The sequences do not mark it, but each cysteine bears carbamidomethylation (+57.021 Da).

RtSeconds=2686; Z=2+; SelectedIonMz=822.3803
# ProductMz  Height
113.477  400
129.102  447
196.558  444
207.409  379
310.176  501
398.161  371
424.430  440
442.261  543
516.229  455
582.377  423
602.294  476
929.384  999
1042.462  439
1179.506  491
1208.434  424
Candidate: SLYTHISGDTSGDYK
Estimated confidence: good, 90%
Elemental formula: C71H106N18O27; Theoretical neutral mass: 1642.7475 Da; Mass error: -0.9 ppm; Backbone bonds with an ion: 4 of 14; Species: Sparus aurata; Precursor neutral mass: 1642.746 Da
Peak labels: 129.102 = y1-H2O; 310.176 = y2; 602.294 = b5; 929.384 = y9; 1042.462 = y10; 1179.506 = y11

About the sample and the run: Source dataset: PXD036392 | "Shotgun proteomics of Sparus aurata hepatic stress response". Derived from Sparus aurata. Sample conditions: material: liver; trial: net handling; time: 45 days. Proteins were subjected to digestion with trypsin. The spectra were recorded on Q Exactive.